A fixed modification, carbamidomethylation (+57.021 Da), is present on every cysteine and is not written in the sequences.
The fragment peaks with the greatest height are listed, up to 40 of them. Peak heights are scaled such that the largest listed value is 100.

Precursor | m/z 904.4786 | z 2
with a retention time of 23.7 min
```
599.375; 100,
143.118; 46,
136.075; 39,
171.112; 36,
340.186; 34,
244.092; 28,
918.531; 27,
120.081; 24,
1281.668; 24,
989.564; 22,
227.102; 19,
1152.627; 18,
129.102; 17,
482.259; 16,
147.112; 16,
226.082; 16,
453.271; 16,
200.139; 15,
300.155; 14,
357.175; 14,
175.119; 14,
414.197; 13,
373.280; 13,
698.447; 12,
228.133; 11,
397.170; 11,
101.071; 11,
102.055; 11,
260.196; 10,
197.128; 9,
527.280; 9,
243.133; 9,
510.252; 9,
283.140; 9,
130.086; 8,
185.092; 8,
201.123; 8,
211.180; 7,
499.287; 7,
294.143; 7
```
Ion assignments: y1 +K 147.112, y2 +L 260.196, y3 +L 373.280, y5 +PE 599.375, y6 +V 698.447, y8 +GY 918.531, y9 +A 989.564, y10 +Y 1152.627, y11 +E 1281.668, b2 +GI 171.112, b3 +E 300.155, b4 +N 414.197, b5 +I 527.280, y1-H2O 129.102, y1-NH3 130.086, b4-NH3 397.170, b5-NH3 510.252, a2 143.118, a5 499.287, VP internal 197.128, NI-CO internal 200.139, EN-H2O internal 226.082, PE internal 227.102, NI internal 228.133, IE internal 243.133, EN internal 244.092, PEL internal 340.186, IEN internal 357.175, PELL internal 453.271, immonium E 102.055, immonium Y 136.075
ID: GIENIEYAGYVPELLK (prob. 99%)
Modified residues: none
Error: +1.3 ppm
Intensity explained: 86%
Backbone bonds with an ion: 12 of 15
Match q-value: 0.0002
Order not shown by the fragments: G1-I2, G9-Y10, P12-E13

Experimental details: The enzyme used for digestion was trypsin. Instrument = Q Exactive HF; fragmentation = HCD.